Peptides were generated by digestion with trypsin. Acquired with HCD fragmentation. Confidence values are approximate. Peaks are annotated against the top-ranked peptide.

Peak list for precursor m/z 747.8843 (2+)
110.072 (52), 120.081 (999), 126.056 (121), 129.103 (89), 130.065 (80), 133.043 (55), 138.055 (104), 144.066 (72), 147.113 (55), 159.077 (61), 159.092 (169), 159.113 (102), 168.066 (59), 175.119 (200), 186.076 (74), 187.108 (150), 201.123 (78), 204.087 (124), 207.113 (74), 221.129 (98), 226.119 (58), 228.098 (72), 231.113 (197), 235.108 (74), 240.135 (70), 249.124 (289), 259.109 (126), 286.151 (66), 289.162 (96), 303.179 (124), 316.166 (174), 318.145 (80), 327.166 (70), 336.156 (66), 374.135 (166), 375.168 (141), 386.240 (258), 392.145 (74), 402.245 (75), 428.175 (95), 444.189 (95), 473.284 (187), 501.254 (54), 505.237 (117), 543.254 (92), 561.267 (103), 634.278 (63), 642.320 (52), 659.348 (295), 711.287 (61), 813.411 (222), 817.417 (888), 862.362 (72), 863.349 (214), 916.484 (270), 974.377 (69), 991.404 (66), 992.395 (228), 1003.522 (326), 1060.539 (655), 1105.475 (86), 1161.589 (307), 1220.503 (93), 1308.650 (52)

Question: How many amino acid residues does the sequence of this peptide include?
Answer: A total of 15 residues.

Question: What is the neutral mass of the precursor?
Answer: 1493.754 Da; that is (m/z − 1.00728) times 2.

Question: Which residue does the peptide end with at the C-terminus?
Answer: R, that is, arginine.

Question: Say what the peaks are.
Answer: 120.081 -> immonium F | 159.077 -> int TG | 159.113 -> a2 | 175.119 -> y1 | 187.108 -> b2 | 207.113 -> int SF-CO | 221.129 -> int FT-CO | 231.113 -> int FT-H2O | 235.108 -> int SF | 249.124 -> int FT | 286.151 -> y2-NH3 | 303.179 -> y2 | 316.166 -> b3-H2O | 318.145 -> int SFT-H2O | 336.156 -> int SFT | 402.245 -> y3 | 473.284 -> y4 | 561.267 -> b6-H2O | 642.320 -> y6-NH3 | 659.348 -> y6 | 817.417 -> y8 | 916.484 -> y9 | 1003.522 -> y10 | 1060.539 -> y11 | 1161.589 -> y12 | 1308.650 -> y13

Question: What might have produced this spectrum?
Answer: VSFTGSVASGEAVQR (99%)

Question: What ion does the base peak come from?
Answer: The m/z 120.081 peak is immonium F, meaning the immonium ion of phenylalanine.

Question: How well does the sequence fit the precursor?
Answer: Error in ppm: +4.4 (calculated m/z 747.8810).